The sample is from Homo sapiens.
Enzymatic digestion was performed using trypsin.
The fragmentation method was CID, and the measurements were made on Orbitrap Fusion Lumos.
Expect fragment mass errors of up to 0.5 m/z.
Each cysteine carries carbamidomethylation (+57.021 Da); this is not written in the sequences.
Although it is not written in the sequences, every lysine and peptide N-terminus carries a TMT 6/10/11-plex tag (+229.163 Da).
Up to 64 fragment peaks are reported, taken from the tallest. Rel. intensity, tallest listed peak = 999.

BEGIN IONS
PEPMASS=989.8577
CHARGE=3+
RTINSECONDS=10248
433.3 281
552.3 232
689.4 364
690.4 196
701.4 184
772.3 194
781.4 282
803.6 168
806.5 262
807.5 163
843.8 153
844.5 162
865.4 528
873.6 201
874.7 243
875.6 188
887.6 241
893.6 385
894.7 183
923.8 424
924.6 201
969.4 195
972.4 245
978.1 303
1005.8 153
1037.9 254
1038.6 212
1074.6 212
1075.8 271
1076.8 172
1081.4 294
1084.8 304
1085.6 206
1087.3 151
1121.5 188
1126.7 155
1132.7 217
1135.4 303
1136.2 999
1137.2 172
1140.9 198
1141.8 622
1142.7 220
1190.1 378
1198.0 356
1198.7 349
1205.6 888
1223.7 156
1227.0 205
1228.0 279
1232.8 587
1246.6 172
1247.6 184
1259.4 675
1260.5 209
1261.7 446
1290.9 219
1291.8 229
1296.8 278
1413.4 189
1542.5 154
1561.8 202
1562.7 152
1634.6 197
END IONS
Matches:
1. DLGIFWLN(deam)AAETWVDISSNTAGK: 0.75
Explained peaks:
m/z 433.3: y2
m/z 701.4: y5-H2O
m/z 781.4: b12^2
m/z 806.5: y6
m/z 807.5: y6 M+1
m/z 874.7: b13^2
m/z 893.6: y7
m/z 894.7: y7 M+1
m/z 923.8: b14^2
m/z 1074.6: b7
m/z 1121.5: y9
m/z 1223.7: b20-H2O^2
m/z 1227.0: y20^2
m/z 1232.8: b20^2
m/z 1259.4: b21-H2O^2
m/z 1296.8: b22^2
m/z 1561.8: b12
m/z 1562.7: b12 M+1